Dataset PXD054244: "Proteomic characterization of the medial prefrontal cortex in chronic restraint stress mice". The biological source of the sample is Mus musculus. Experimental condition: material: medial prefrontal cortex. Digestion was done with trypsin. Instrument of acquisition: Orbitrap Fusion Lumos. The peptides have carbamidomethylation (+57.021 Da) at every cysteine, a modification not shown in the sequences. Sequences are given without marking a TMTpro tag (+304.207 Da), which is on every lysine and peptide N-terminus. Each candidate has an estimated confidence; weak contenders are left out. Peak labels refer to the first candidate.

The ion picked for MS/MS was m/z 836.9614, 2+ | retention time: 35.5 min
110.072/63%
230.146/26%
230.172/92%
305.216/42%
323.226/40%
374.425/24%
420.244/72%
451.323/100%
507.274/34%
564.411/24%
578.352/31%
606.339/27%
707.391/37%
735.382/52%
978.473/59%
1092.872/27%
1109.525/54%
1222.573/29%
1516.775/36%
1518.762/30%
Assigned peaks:
305.216  whole tag
420.244  b1
451.323  y1
507.274  b2
564.411  y2
578.352  a3
606.339  b3
707.391  a4
735.382  b4
978.473  b6
1109.525  b7
1222.573  b8
Shortlist:
1) DSVEENMLK - 99%
PTMs: only the fixed ones | Formula: C59[13C]14H123N13[15N]4O24S | Calculated mass: 1671.8999 Da | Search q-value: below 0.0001 | Protein: Helicase-like transcription factor (Hltf, Q6PCN7) | Organism: Mus musculus | Measured neutral mass: 1671.908 Da | Residues whose order the peaks leave open: E5-N6